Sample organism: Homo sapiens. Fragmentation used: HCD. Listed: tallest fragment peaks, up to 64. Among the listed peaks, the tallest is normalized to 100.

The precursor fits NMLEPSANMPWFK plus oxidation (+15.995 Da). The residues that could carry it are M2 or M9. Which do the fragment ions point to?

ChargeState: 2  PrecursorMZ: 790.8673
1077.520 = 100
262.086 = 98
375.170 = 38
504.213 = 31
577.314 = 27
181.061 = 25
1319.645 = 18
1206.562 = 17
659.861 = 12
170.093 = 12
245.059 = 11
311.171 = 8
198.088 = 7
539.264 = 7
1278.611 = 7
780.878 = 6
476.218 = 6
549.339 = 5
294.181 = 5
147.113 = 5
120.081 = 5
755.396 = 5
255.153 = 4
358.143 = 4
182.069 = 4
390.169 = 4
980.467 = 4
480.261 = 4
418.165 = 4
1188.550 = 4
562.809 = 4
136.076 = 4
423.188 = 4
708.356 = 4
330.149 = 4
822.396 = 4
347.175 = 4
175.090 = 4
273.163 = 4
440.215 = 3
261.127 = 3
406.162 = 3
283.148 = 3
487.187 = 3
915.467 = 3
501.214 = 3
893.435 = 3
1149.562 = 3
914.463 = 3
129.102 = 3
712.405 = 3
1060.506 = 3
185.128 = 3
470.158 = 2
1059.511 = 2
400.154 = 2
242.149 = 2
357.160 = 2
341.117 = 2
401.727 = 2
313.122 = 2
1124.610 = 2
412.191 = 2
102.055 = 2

The residue carrying it is M2: NM(ox)LEPSANMPWFK. Evidence: b2 at 262.086, b3 at 375.170 and y9 at 1077.520. Fits M2. Does not fit M9.

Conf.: 0.99
Annotated peaks:
102.055  Imm-E
120.081  Imm-F
129.102  y1-H2O
147.113  y1
198.088  b2-CH4SO
245.059  b2-NH3
261.127  internal M(ox)L
262.086  b2
294.181  y2
311.171  b3-CH4SO
347.175  a3
357.160  b3-H2O
358.143  b3-NH3
375.170  b3
390.169  internal M(ox)LE
440.215  b4-CH4SO
476.218  a4
480.261  y3
487.187  b4-NH3
501.214  internal PSANM
504.213  b4
539.264  y9^2
577.314  y4
708.356  y5
822.396  y6
893.435  y7
980.467  y8
1059.511  y9-H2O
1060.506  y9-H2O 13C
1077.520  y9
1188.550  y10-H2O
1206.562  y10
1319.645  y11